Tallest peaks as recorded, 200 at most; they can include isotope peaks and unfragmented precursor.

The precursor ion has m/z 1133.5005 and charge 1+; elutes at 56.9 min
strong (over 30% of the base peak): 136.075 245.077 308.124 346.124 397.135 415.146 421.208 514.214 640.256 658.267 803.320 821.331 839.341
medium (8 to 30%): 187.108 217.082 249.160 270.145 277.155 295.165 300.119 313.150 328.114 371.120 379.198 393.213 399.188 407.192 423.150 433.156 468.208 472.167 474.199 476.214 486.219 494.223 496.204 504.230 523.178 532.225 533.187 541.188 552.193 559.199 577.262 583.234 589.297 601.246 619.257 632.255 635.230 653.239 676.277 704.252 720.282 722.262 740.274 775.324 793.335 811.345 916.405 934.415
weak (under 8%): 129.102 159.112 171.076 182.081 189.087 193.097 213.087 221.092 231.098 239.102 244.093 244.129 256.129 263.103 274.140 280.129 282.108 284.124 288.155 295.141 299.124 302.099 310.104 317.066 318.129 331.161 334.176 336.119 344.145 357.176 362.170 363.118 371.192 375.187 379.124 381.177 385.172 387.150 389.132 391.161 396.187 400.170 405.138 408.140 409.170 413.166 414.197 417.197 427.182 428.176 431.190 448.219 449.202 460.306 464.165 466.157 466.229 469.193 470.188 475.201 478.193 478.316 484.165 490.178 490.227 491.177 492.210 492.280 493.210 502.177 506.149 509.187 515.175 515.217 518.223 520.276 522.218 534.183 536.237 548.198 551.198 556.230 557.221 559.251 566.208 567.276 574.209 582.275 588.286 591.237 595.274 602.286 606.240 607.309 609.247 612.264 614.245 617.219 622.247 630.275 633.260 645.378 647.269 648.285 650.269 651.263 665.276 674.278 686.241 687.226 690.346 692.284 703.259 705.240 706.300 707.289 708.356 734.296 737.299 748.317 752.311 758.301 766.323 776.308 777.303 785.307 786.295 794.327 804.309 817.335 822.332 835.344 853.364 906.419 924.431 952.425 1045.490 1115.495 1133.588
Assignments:
136.075	imm(Y)
182.081	y1
217.082	a2
244.129	internal VSG
245.077	b2
256.129	internal SVS-H2O
270.145	internal TSV-H2O
274.140	internal SVS
277.155	y2-H2O
288.155	internal TSV
295.165	y2
308.124	internal SGY
318.129	a3
331.161	internal SVSG
334.176	internal GYI
346.124	b3
375.187	internal TSVS
407.192	internal VSGY
417.197	internal ETSV
421.208	internal SGYI
433.156	b4
504.230	a5
514.214	b5-H2O
515.217	b5-H2O 13C
532.225	b5
601.246	b6-H2O
602.286	y5
619.257	b6
648.285	a7
658.267	b7-H2O
676.277	b7
811.345	a8
821.331	b8-H2O
822.332	b8-H2O 13C
839.341	b8
924.431	a9
934.415	b9-H2O
952.425	b9
1115.495	parent-H2O
Candidates, best first:
  DETSVSGYIY (confidence 99%)
PTMs: none
Molecular formula: C50H72N10O20
Calculated monoisotopic mass: 1132.4924 Da
Precursor error: +0.7 ppm
Share of listed intensity explained: 38%
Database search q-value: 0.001
Organism: Homo sapiens
Neutral mass: 1132.493 Da

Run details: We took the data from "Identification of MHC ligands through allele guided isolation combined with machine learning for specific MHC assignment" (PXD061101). Sample origin: Homo sapiens. W6/32 immunoprecipitation of MHC class I from CHAPS lysates, TFA elution, split onto C18 Sep-Pak with 5/20/35/50% ACN or sequential elution, C18 desalting; nanoLC (EASY-nLC 1200, C18-AQ, 44 min) on Orbitrap Exploris 480 / Q Exactive, DDA. Sample details: strain: LP-1; material: cell line MHC class I immunopeptides; extract: 35% acetonitrile C18 elution. Undigested sample; no protease applied. The data were collected using HCD fragmentation.